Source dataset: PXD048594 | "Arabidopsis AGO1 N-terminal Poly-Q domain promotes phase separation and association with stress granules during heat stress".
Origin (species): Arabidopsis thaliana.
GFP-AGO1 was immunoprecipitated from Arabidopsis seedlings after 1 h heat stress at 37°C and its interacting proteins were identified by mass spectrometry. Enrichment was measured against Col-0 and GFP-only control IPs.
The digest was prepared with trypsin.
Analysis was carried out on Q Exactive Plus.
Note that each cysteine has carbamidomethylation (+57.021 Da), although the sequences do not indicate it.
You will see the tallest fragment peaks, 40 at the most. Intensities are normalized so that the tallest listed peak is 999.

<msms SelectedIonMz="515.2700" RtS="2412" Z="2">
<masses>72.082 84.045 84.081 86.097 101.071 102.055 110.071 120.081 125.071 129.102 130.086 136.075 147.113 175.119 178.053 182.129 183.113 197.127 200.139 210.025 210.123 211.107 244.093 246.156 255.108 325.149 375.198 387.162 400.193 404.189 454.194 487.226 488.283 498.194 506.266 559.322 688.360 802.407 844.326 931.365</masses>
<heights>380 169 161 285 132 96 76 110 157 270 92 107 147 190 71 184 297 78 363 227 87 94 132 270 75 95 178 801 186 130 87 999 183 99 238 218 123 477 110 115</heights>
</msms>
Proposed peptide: QVNEAIEAR, secure, 99%
Formula: C42H72N14O16; Calculated monoisotopic mass: 1028.5251 Da; Intensity explained: 46%; Backbone bonds with an ion: 7 of 8; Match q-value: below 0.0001
Assigned peaks: [(72.082, "immonium V"), (84.045, "immonium E-H2O"), (86.097, "immonium L/I"), (101.071, "a1"), (102.055, "immonium E"), (175.119, "y1"), (200.139, "a2"), (210.123, "b2-H2O"), (211.107, "b2-NH3"), (244.093, "internal NE"), (246.156, "y2"), (325.149, "b3-NH3"), (375.198, "y3"), (454.194, "b4-NH3"), (488.283, "y4"), (506.266, "prec-H2O++"), (559.322, "y5"), (688.360, "y6"), (802.407, "y7")]